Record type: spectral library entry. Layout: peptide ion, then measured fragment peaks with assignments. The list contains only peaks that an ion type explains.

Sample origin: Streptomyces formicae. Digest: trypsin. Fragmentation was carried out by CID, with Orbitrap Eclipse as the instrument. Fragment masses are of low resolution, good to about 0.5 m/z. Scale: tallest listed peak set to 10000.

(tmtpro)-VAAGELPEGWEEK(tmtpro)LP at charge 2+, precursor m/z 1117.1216
404.34: 299 = b1; 546.38: 304 = b3; 732.49: 948 = b5; 845.55: 2032 = b6; 846.50: 250 = b6 M+1; 1003.16: 3455 = b13²⁺; 1059.59: 10000 = b14²⁺; 1071.56: 540 = b8
1162.68: 369 = y7; 1273.67: 901 = y8-H2O; 1314.73: 256 = b10; 1388.71: 2108 = y9; 1389.69: 370 = y9 M+1; 1443.68: 350 = b11; 1501.79: 533 = y10; 1572.80: 463 = b12
1687.83: 362 = y12; 1758.89: 274 = y13; 1829.92: 596 = y14
Probability: 99%

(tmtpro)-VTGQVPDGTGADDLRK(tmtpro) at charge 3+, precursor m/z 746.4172
360.69: 2769 = y3²⁺; 404.30: 909 = b1; 418.25: 1049 = y4²⁺; 451.24: 422 = y1; 618.98: 10000 = y9²⁺; 690.45: 901 = b4; 720.33: 8413 = y3; 724.88: 1575 = y11²⁺
789.53: 1920 = b5; 866.90: 493 = y14²⁺; 917.98: 1320 = y15²⁺; 1001.57: 4861 = b7; 1002.53: 723 = b7 M+1; 1004.51: 812 = y6-NH3; 1040.57: 3782 = b8-H2O; 1236.72: 507 = y9
1402.76: 639 = b12; 1448.75: 403 = y11; 1517.73: 1205 = b13; 1518.71: 435 = b13 M+1
Probability: 99%